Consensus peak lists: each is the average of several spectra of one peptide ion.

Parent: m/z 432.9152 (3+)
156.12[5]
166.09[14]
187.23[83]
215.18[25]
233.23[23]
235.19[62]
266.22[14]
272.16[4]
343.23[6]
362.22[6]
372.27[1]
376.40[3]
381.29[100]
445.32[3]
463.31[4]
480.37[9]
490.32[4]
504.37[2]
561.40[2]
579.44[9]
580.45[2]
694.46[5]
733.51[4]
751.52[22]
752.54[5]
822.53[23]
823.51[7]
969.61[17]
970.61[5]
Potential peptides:
* ITIFAGDVVPHK | firm
Modifications: none | Calculated mass: 1295.7238 Da | Explained intensity: 73% | Bonds covered: 8 of 11 | Order not shown by the fragments: I1-T2, P10-K12
Matched peaks: {"y3": 381.29, "a2": 187.23, "b2": 215.18, "y8": 822.53, "y7": 751.52, "y9": 969.61, "y2-H2O": 266.22, "y4": 480.37, "y5": 579.44, "y8 isotope": 823.51, "y7 isotope": 752.54, "y6": 694.46, "y9 isotope": 970.61, "y4-NH3": 463.31, "y7-H2O": 733.51, "y7++": 376.40, "y5 isotope": 580.45, "y5-H2O": 561.40}

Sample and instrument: This sample is of Zea mays origin. Method used for fragmentation: HCD. Fragments were measured at unit resolution, so match them within 0.5 m/z.